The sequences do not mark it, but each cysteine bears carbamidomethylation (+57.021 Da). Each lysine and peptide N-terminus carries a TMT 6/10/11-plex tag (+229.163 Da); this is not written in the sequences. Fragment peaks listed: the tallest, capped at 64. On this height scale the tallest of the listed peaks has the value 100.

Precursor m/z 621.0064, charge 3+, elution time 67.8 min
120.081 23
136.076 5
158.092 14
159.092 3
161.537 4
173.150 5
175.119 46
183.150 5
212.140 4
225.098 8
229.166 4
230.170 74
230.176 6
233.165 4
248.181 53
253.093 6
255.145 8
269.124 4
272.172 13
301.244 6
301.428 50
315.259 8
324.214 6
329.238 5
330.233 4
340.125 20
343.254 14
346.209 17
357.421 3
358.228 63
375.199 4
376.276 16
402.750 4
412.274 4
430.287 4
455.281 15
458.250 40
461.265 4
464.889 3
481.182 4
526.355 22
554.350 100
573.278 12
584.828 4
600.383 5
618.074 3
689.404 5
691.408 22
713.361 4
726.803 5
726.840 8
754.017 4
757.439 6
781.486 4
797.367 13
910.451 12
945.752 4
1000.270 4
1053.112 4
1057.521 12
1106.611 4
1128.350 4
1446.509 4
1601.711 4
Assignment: QPVHIFLSHDWPR (99%)
Mods: only the fixed ones | Elemental formula: C85[13C]4H130N23[15N]O20 | Calculated monoisotopic mass: 1859.9998 Da | Precursor error: -1.3 ppm | Intensity explained: 65% | Cleavages seen: 11 of 12 | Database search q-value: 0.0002 | Species: Mus musculus
Fragment annotation: 554.350 -> b(3), 230.170 -> tag ion, 358.228 -> b(1), 175.119 -> y(1), 458.250 -> y(3), 120.081 -> immonium F, 526.355 -> a(3), 691.408 -> b(4), 340.125 -> int. SHD, 346.209 -> b(4)^2+, 455.281 -> b(2), 158.092 -> y(1)-NH3, 797.367 -> y(6), 272.172 -> y(2), 910.451 -> y(7), 1057.521 -> y(8), 573.278 -> y(4), 255.145 -> y(2)-NH3, 225.098 -> int. SH, 253.093 -> int. HD, 330.233 -> a(1), 402.750 -> b(5)^2+, 159.092 -> immonium W

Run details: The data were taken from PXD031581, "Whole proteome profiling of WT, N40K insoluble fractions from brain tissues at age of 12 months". Species: Mus musculus. Conditions of this sample: run type: fraction series; material: hippocampus; time: 12 months of age; extract: RIPA-insoluble fraction (8 M urea, 2% SDS); tmt mix: wild type and N40K transgenic; fraction: 25. The enzyme used for digestion was trypsin. Fragmentation was carried out by HCD, with Q Exactive HF as the instrument.